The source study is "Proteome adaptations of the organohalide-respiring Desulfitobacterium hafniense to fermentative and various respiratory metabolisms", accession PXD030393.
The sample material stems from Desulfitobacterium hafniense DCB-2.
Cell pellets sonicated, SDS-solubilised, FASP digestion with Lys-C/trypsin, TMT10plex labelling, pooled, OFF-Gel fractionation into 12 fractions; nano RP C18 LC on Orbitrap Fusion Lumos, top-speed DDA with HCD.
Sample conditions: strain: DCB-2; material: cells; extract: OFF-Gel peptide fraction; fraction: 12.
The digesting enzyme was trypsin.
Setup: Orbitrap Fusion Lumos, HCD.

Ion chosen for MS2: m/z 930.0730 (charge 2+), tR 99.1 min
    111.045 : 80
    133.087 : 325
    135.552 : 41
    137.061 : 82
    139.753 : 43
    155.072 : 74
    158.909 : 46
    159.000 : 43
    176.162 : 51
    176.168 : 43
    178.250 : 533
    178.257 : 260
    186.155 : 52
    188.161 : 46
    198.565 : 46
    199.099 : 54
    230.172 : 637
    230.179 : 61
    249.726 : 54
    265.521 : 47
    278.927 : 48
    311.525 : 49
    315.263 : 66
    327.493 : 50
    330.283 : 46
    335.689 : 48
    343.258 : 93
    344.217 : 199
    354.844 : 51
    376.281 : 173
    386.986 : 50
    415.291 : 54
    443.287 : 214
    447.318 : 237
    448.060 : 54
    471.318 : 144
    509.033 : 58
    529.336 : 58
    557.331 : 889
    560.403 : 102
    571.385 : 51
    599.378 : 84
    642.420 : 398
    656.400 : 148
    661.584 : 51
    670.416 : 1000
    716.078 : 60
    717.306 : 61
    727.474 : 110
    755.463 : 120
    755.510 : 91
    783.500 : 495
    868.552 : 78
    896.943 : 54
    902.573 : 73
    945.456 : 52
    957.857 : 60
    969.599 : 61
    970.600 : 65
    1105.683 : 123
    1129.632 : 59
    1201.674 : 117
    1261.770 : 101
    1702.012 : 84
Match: [TMT6plex]-LQQGVLTC[Carbamidomethyl]AVLAK[TMT6plex], 0.99
Modified residues: a TMT 6/10/11-plex tag on the N-terminus, carbamidomethylation on C8 and a TMT 6/10/11-plex tag on K13; Calculated monoisotopic mass: 1858.1116 Da; Precursor error: +10.7 ppm; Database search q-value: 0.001; Protein match: Exodeoxyribonuclease 7 large subunit (xseA, B8FQ50); Protein's organism: Desulfitobacterium hafniense; Observed mass: 1858.131 Da; Stretches of unproven order: A9-V10
Fragment annotation: 230.172 is whole tag; 315.263 is a1; 343.258 is b1; 376.281 is y1; 447.318 is y2; 471.318 is b2; 560.403 is y3; 571.385 is a3; 599.378 is b3; 656.400 is b4; 727.474 is a5; 755.463 is b5; 868.552 is b6; 969.599 is b7; 970.600 is b7 M+1; 1129.632 is b8